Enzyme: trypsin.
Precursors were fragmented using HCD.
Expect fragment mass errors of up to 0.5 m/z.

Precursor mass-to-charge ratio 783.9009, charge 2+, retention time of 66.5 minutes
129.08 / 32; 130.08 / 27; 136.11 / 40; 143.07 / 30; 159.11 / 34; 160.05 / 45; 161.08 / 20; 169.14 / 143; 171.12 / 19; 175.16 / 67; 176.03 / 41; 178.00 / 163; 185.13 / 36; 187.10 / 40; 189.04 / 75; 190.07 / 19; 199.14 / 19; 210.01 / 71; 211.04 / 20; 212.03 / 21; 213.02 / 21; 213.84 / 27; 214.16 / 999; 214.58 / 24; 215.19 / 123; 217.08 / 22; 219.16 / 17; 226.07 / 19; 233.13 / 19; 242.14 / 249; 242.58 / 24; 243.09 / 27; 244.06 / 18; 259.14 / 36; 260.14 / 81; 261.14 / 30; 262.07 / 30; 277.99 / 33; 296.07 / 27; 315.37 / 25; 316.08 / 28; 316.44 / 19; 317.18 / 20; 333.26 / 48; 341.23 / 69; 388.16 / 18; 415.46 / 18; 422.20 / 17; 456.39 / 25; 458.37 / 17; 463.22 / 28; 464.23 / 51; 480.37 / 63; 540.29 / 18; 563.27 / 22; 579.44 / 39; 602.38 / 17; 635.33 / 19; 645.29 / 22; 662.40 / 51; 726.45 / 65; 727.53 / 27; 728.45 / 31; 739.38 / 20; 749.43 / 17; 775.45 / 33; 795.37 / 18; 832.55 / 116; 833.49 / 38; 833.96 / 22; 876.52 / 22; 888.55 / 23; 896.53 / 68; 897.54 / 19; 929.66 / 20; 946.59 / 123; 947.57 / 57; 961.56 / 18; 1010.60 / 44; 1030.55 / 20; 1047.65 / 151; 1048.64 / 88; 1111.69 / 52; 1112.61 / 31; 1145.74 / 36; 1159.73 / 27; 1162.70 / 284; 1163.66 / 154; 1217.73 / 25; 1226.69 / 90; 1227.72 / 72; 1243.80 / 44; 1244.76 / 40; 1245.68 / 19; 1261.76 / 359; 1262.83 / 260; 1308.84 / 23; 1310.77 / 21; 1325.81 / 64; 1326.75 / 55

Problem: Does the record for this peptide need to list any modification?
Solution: Yes (carbamidomethylation on the N-terminus and oxidation on M9).

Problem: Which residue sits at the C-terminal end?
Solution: Arginine, R.

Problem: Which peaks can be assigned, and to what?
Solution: 175.16 = y1, 333.26 = y3, 480.37 = y4, 579.44 = y5, 726.45 = y6, 896.53 = y8, 1010.60 = y9, 1111.69 = y10, 1226.69 = y11, 1325.81 = y12, 129.08 = b1, 242.14 = b2, 341.23 = b3, 456.39 = b4, 728.45 = b7, 259.14 = y2-NH3, 463.22 = y4-NH3, 1217.73 = b11-NH3, 214.16 = a2, 727.53 = y6 isotope, 897.54 = y8 isotope, 1112.61 = y10 isotope, 1227.72 = y11 isotope, 1326.75 = y12 isotope

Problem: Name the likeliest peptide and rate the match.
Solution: [+57.0215]-AIVDTNGIM[+15.9949]VFGTR, probability 0.85